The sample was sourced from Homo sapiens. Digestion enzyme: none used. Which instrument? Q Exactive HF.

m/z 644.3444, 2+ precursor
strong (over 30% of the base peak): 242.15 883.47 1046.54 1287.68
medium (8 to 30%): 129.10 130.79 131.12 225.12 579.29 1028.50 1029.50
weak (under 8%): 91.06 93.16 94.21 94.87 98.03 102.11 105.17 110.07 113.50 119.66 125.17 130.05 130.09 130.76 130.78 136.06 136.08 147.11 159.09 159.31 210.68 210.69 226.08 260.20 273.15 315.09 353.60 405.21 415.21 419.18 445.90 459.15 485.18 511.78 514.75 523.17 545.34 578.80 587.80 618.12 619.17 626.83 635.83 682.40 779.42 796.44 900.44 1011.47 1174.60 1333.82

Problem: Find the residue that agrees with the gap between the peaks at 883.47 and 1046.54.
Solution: The two peaks differ by 163.07; this matches tyrosine (Y), residue mass 163.06.

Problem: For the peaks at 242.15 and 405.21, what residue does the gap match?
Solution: The gap comes to 163.06. The residue that fits is tyrosine (Y), residue mass 163.06.

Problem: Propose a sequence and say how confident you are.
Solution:
1) IQYSNHRELK | high, 99%

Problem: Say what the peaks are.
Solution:
  147.11 y1
  260.20 y2
  545.34 y4
  682.40 y5
  796.44 y6
  883.47 y7
  1046.54 y8
  1174.60 y9
  587.80 y9²⁺
  242.15 b2
  405.21 b3
  1028.50 b8
  514.75 b8²⁺
  129.10 y1-H2O
  130.09 y1-NH3
  779.42 y6-NH3
  1029.50 y8-NH3
  578.80 y9-H2O²⁺
  579.29 y9-NH3²⁺
  225.12 b2-NH3
  1011.47 b8-NH3
  635.83 precursor-NH3²⁺
  1287.68 precursor
  110.07 H immonium
  136.08 Y immonium

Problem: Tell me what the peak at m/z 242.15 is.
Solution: Ion b2 is the peak at m/z 242.15: the first 2 residues (IQ), charge 1+.

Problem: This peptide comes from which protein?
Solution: Polypyrimidine tract-binding protein 3 (PTBP3, O95758), residues 128 to 137.